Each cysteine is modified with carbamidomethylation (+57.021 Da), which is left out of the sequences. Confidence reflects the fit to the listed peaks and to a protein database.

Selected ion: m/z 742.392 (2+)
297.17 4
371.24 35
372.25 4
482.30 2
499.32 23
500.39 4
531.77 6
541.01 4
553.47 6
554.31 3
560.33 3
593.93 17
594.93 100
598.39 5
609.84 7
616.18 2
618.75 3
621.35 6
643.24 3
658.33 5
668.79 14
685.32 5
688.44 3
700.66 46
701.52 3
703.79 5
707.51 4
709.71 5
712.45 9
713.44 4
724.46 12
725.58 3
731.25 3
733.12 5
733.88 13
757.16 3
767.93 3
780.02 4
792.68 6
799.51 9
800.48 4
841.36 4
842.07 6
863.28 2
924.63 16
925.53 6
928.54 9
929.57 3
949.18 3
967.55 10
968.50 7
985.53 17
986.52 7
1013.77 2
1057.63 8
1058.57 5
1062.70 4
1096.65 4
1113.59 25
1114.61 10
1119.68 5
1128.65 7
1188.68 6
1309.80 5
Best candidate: EILAEESNVQPVR
Chance of being right: 0.99
Close rivals: none
Mods: none; Molecular formula: C63H106N18O23; Explained intensity: 38%; Cleavages seen: 10 of 12; Protein: Serine/threonine-protein phosphatase (CHLRE_03g199983v5, A8JBP0); Residues: 38-50; Measured neutral mass: 1482.769 Da; Residues whose order the peaks leave open: E1-I2, P11-V12
What each peak is:
371.24 → y3
372.25 → y3 13C
482.30 → y4-NH3
499.32 → y4
500.39 → y4 13C
598.39 → y5
621.35 → y11²⁺
685.32 → b6
712.45 → y6
713.44 → y6 13C
799.51 → y7
800.48 → y7 13C
928.54 → y8
929.57 → y8 13C
967.55 → b9-H2O
985.53 → b9
986.52 → b9 13C
1057.63 → y9
1058.57 → y9 13C
1096.65 → b10-NH3
1113.59 → b10
1114.61 → b10 13C
1128.65 → y10
1309.80 → b12

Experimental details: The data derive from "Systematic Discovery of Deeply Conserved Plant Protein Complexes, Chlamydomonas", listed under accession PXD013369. Taxonomy: Chlamydomonas reinhardtii. Sample details: run type: fraction series; strain: UTEX 2337 (cell wall-less); material: whole cells; extract: nuclear extract (CelLytic PN kit); method: size exclusion fractionation (BioSep-SEC-s4000), Orbitrap Fusion; fraction: 27. Digestion was done with trypsin. MS2 resolution: low (0.5 m/z tolerance).